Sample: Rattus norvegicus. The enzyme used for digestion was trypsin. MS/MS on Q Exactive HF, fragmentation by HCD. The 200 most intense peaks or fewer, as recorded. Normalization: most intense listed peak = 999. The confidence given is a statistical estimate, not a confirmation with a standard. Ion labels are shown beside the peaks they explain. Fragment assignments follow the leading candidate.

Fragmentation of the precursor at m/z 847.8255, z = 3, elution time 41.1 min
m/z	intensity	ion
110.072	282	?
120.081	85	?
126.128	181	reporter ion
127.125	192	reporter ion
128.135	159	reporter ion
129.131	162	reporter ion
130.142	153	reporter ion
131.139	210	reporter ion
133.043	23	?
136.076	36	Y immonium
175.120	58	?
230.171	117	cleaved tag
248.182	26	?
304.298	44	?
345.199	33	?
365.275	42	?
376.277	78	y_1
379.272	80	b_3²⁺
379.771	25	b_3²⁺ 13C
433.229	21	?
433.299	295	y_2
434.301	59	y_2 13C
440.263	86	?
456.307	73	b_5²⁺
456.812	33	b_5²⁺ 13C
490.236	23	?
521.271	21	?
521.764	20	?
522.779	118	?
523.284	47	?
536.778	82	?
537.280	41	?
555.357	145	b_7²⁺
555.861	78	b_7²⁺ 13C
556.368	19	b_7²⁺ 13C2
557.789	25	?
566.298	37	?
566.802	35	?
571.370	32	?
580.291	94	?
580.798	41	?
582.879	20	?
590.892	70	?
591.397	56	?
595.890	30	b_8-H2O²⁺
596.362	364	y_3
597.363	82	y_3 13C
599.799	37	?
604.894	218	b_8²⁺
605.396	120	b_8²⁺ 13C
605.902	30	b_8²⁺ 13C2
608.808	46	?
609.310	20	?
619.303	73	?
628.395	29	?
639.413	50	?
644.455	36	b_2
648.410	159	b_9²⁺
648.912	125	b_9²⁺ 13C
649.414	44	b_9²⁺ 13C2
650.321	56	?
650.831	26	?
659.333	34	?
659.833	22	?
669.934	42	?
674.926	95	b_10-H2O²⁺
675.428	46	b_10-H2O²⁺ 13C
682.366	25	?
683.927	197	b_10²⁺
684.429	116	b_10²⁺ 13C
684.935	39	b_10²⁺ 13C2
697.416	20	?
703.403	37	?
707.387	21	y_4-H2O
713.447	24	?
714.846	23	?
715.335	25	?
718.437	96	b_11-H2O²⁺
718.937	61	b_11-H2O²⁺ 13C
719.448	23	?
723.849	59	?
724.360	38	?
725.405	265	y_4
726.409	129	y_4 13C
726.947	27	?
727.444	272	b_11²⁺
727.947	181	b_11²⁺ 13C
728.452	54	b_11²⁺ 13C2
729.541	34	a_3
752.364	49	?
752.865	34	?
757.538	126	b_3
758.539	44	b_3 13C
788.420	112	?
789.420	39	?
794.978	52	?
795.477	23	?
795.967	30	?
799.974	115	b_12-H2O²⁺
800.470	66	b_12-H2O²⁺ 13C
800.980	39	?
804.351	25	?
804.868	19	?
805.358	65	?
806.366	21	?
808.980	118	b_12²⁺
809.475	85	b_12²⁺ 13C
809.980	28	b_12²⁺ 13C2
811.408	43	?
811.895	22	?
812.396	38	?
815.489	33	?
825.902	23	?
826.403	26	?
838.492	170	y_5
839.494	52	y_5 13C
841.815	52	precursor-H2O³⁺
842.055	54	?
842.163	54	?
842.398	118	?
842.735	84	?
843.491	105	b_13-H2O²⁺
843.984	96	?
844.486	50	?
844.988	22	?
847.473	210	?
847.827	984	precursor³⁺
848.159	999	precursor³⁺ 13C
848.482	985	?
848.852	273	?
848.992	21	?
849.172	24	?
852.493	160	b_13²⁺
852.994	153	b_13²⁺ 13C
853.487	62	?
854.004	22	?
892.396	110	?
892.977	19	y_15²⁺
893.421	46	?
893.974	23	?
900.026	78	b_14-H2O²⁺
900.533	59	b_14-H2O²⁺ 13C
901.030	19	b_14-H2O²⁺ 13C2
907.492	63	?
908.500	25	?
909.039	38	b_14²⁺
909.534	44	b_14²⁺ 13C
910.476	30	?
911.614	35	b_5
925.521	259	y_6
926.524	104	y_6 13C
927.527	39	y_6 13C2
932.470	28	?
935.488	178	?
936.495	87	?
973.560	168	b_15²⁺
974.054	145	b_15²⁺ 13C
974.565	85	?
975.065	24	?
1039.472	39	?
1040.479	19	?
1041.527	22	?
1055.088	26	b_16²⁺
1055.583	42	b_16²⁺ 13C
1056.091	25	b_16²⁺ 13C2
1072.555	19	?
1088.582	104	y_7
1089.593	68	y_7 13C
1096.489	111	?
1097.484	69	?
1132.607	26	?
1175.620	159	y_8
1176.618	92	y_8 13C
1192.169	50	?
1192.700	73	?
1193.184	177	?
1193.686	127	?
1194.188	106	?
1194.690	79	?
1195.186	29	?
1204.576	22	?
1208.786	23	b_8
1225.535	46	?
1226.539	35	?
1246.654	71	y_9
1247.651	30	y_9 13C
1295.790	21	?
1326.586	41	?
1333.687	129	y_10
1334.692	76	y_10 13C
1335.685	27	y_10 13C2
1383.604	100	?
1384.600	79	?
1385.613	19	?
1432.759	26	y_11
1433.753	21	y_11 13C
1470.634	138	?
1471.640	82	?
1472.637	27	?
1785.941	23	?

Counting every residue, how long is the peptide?
Peptide length = 18 residues.

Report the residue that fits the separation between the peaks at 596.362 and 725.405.
Gap 129.043: glutamate (E), residue mass 129.043.

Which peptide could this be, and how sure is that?
[TMT6plex]-GK[TMT6plex]LPGPTVSASYSLEYGK[TMT6plex]
Estimated probability: 99%
Probable co-eluting peptide: [TMT6plex]-DLLGC[Carbamidomethyl]FHSGTEGFSGEGC[Carbamidomethyl]QVR (3+), giving y_1 175.120, b_3 571.370, y_5 619.303, b_5 788.420, y_8 892.396, b_6 935.488, y_9 1039.472, y_10 1096.489, y_11 1225.535, y_12 1326.586, y_13 1383.604, y_14 1470.634